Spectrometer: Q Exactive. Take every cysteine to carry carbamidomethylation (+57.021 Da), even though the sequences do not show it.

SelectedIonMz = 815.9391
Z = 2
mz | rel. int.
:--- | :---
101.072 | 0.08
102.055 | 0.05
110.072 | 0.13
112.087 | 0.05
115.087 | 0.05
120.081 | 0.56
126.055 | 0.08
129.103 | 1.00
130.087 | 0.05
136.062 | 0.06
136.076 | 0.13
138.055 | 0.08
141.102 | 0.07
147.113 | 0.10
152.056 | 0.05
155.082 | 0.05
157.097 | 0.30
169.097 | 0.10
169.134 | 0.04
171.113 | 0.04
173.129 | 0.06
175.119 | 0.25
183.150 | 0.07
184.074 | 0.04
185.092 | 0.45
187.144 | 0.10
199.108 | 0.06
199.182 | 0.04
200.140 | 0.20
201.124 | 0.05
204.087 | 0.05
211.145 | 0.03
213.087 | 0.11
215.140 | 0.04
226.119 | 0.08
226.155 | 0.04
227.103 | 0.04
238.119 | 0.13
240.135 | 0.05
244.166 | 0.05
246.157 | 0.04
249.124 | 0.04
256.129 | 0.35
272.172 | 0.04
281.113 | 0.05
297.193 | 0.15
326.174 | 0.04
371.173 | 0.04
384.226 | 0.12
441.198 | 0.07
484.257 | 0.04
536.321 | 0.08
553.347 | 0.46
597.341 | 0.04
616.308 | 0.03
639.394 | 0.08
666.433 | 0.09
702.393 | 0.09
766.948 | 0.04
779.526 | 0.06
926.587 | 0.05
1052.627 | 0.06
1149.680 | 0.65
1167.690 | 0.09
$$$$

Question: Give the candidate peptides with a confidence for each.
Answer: SPAKPGS[Phospho]FLLPPIAR (99%)

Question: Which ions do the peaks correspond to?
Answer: 175.119 y1+ +R | 246.157 y2+ +A | 553.347 y5+ +PPI | 666.433 y6+ +L | 926.587 y8+ +FL | 185.092 b2+ +SP | 256.129 b3+ +A | 384.226 b4+ +K | 536.321 y5-NH3+ | 1052.627 y10-H3PO4+ | 1149.680 y11-H3PO4+ | 639.394 y12-H3PO4++ | 238.119 b3-H2O+ | 157.097 a2+ | 766.948 parent-H3PO4++ | 141.102 internal PA-CO | 155.082 internal PG | 169.097 internal PA | 183.150 internal LP-CO | 200.140 internal AK | 211.145 internal LP | 226.155 internal KP | 297.193 internal PAK | 112.087 immonium R-NH3 | 120.081 immonium F

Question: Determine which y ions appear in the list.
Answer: y1, y2, y5, y6 and y8.

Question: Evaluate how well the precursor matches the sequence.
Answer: Calculated m/z 815.9395 implies an error of -0.4 ppm.

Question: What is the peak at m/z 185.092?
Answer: m/z 185.092 is labelled b2+, which refers to the first 2 residues (SP), charge 1+.

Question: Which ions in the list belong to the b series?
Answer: b2, b3 and b4.